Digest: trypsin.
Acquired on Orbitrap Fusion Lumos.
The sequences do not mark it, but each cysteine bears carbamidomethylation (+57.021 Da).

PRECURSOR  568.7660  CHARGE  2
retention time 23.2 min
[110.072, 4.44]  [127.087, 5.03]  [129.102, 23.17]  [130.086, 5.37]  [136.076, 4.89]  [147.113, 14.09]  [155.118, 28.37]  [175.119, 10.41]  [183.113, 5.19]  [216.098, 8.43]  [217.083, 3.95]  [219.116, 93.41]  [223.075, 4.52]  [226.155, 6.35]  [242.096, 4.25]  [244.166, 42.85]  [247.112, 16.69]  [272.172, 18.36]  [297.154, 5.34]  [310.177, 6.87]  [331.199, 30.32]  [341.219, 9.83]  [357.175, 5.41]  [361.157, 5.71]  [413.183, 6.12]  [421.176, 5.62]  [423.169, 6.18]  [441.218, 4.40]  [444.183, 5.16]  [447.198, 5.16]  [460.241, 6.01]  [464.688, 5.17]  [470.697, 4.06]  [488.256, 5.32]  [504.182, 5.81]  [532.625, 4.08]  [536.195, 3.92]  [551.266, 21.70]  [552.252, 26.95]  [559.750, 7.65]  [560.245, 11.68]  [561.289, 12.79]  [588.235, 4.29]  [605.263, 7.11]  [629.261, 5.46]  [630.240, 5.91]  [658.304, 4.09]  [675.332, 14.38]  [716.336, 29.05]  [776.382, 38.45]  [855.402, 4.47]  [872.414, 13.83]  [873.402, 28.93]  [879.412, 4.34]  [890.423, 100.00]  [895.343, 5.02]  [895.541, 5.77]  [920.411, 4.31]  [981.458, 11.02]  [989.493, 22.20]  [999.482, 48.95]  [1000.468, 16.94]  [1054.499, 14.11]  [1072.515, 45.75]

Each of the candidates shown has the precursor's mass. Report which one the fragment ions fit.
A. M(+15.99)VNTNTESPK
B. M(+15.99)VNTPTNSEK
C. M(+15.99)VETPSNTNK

A
b and y ions matched in the spectrum: 11 for A, 7 for B and 4 for C.

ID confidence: secure
Ion assignments:
y1: 147.113
y2: 244.166
y3: 331.199
y4: 460.241
y5: 561.289
y6: 675.332
y7: 776.382
y8: 890.423
y9: 989.493
b2: 247.112
b3: 361.157
y1-H2O: 129.102
y1-NH3: 130.086
y2-H2O: 226.155
y6-NH3: 658.304
y8-H2O: 872.414
y8-NH3: 873.402
b2-CH4SO: 183.113
b3-CH4SO: 297.154
a2: 219.116
int. NT: 216.098
int. ES: 217.083